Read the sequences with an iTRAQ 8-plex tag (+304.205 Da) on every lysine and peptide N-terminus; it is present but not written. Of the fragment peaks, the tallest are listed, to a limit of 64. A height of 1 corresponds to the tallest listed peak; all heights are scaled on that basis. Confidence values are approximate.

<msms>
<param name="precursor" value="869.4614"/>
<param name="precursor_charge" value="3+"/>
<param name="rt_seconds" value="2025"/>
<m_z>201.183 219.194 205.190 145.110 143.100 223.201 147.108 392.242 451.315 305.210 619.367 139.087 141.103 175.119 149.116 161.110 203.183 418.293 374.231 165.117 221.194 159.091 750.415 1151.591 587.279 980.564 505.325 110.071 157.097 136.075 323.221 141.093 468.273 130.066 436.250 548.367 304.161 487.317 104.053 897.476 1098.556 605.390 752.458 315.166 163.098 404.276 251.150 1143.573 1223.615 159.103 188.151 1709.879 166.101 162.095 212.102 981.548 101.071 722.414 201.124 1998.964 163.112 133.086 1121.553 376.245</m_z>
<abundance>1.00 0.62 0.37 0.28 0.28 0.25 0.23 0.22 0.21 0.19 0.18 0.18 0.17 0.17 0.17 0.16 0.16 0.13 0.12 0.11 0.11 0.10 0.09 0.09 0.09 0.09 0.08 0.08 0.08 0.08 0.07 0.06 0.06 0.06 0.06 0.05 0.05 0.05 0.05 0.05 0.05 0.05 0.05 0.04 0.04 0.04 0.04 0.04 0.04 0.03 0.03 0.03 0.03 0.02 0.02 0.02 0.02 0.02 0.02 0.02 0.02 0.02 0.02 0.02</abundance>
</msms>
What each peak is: imm. M = 104.053, imm. W = 159.091, intact tag = 305.210, b1 = 392.242, y1 = 451.315, b2-H2O = 487.317, b2 = 505.325, y2 = 548.367, y3 = 605.390, b3 = 619.367, a4 = 722.414, b4 = 750.415, y4 = 752.458, b5 = 897.476, b8 = 1098.556
Plausible peptides:
* SLNMFGSGWSVRPMFGPK (prob. 99%)
PTMs: only the fixed ones | Elemental formula: C105[13C]14H184N30[15N]2O29S2 | Monoisotopic mass: 2605.3759 Da | Share of listed intensity explained: 19% | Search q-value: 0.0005 | Protein: V-type proton ATPase subunit a (A0A3Q1FTF3) | Precursor neutral mass: 2605.362 Da | Order not fixed by the main ion series: G6-G8, W9-M14

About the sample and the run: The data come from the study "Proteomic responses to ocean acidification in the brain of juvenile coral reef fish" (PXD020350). Origin (species): Acanthochromis polyacanthus. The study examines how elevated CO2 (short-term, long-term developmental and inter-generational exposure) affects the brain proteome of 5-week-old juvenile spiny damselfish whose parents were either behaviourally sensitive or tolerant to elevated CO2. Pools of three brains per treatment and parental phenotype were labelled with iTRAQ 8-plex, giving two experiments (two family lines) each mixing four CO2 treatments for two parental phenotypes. Experimental condition: material: whole brain; time: juvenile, 5 weeks old; extract: protein, tryptic peptides, SCX fractionated; mixed channels: control and elevated CO2 (short-term, long-term, inter-generational) for sensitive and tolerant parental phenotypes. Digestion of the proteins employed trypsin. Instrument of acquisition: Q Exactive HF.